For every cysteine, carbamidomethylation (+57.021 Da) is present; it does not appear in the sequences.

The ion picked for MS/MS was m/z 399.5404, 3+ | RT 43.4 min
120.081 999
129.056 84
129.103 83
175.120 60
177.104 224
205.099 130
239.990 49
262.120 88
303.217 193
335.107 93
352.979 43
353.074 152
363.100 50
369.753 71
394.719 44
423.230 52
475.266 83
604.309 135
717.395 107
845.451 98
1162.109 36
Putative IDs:
- FGFGALEGDKR (confidence 0.99)
Chemical formula: C54H81N15O16
Intensity explained: 77%
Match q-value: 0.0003
Source protein: FT-interacting protein 1 (FTIP1, Q9FL59)
Position in protein: 326-336
Taxon: Arabidopsis thaliana
Residues the ladder does not order: F1-G2, G8-D9
Explained peaks:
120.081	imm F
175.120	y1
177.104	a2
205.099	b2
262.120	internal GFG
303.217	y2
394.719	y7²⁺
423.230	y8²⁺
475.266	y4
604.309	y5
717.395	y6
845.451	y8

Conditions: The origin of the sample is Arabidopsis thaliana. Enzyme used for proteolysis: trypsin. MS/MS on Orbitrap Exploris 480, fragmentation by HCD.